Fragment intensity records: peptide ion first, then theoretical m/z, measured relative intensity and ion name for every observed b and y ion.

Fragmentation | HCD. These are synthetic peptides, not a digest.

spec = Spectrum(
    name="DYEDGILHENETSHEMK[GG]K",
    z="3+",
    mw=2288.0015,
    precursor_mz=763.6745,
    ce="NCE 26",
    mzs=np.array([147.113, 279.098, 389.251, 393.700, 408.140, 437.216, 487.740, 520.291, 523.167, 552.261, 580.189, 609.283, 649.334, 673.804, 693.273, 742.333, 752.315, 786.393, 798.875, 806.357, 820.845, 855.417, 873.425, 883.928, 885.366, 941.442, 950.886, 974.472, 1005.963, 1071.955, 1072.458, 1103.515, 1186.501, 1217.558, 1315.544, 1346.600, 1483.659, 1503.623]),
    intensities=np.array([50, 390, 40, 80, 160, 40, 90, 70, 80, 20, 110, 70, 120, 140, 130, 660, 60, 100, 720, 40, 50, 130, 80, 660, 50, 770, 30, 40, 1000, 60, 120, 30, 30, 60, 40, 50, 30, 30]),
    annotation=["y_1", "b_2", "y_2", "y_5^2", "b_3", "y_6^2", "y_7^2", "y_3", "b_4", "y_8^2", "b_5", "y_9^2", "y_4", "y_10^2", "b_6", "y_11^2", "b_13^2", "y_5", "y_12^2", "b_7", "b_14^2", "y_13^2", "y_6", "y_14^2", "b_15^2", "y_15^2", "b_16^2", "y_7", "y_16^2", "b_17^2", "b_9", "y_8", "b_10", "y_9", "b_11", "y_10", "y_11", "b_13"]
)

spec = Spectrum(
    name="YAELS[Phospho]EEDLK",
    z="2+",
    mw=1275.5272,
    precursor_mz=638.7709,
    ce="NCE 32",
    mzs=np.array([147.113, 235.108, 260.197, 364.150, 375.224, 504.266, 633.309, 800.307, 913.391, 1113.471]),
    intensities=np.array([510, 1000, 480, 390, 180, 180, 190, 190, 70, 130]),
    annotation=["y_1", "b_2", "y_2", "b_3", "y_3", "y_4", "y_5", "y_6", "y_7", "y_9"]
)

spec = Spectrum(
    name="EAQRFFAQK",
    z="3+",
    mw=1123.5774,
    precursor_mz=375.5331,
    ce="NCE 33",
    mzs=np.array([147.113, 201.087, 247.142, 275.171, 346.208, 398.727, 462.756, 493.277, 498.275, 632.315, 640.345, 779.383, 850.421]),
    intensities=np.array([1000, 48, 48, 262, 1000, 214, 95, 333, 71, 48, 119, 119, 48]),
    annotation=["y_1", "b_2", "y_4^2", "y_2", "y_3", "y_6^2", "y_7^2", "y_4", "y_8^2", "b_5", "y_5", "b_6", "b_7"]
)

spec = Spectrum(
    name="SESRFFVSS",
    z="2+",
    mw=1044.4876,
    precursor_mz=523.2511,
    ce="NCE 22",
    mzs=np.array([106.050, 193.082, 217.082, 292.150, 377.680, 427.214, 460.215, 470.730, 607.283, 754.352, 829.420, 853.420, 940.452]),
    intensities=np.array([90, 600, 70, 50, 60, 130, 20, 240, 30, 230, 130, 1000, 160]),
    annotation=["y_1", "y_2", "b_2", "y_3", "b_6^2", "b_7^2", "b_4", "b_8^2", "b_5", "b_6", "y_7", "b_7", "b_8"]
)

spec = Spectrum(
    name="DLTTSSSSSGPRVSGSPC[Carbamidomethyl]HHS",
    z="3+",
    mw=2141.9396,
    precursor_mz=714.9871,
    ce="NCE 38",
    mzs=np.array([106.050, 229.118, 243.109, 330.166, 380.168, 610.783, 637.251, 639.294, 682.810, 726.326, 769.842, 802.382, 813.358, 856.874, 868.337, 907.398, 957.922]),
    intensities=np.array([50, 660, 1000, 190, 200, 60, 110, 100, 110, 120, 180, 40, 320, 460, 50, 230, 170]),
    annotation=["y_1", "b_2", "y_2", "b_3", "y_3", "y_11^2", "y_5", "y_12^2", "y_13^2", "y_14^2", "y_15^2", "b_17^2", "y_16^2", "y_17^2", "y_8", "y_18^2", "y_19^2"]
)